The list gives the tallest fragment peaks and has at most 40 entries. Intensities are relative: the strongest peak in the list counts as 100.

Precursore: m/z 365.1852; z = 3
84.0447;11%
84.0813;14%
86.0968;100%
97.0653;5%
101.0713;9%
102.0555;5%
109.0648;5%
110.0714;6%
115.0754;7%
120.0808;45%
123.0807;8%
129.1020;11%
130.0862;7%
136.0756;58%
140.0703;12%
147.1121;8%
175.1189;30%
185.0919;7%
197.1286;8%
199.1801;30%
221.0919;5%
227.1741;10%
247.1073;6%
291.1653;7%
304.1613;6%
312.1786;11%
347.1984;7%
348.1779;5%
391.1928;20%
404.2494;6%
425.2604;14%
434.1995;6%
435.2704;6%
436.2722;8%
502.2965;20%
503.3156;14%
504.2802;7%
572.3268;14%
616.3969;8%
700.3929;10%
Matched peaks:
84.0447	imm E-H2O
86.0968	imm L/I
102.0555	a1
110.0714	imm H
120.0808	imm F
136.0756	imm Y
175.1189	y1
221.0919	internal YG
312.1786	y2
425.2604	y3
572.3268	y4
700.3929	y6
Sequence: ETYGAFLHR
Confidence: firm
Formula: C50H72N14O14
Mass error: -1.3 ppm
Intensity explained: 53%
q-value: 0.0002
Observed mass: 1092.534 Da
Order not fixed by the main ion series: E1-Y3, G4-A5

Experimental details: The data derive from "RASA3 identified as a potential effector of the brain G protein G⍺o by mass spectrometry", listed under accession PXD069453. The sample is from Mus musculus. Sample conditions: material: whole brain lysate immunoprecipitate; treatment: anti-Gαo IP, GTPγS; dose: 100 µM nucleotide; extract: gel plug in-gel tryptic digest. Proteolysis: trypsin. MS used: Q Exactive Plus.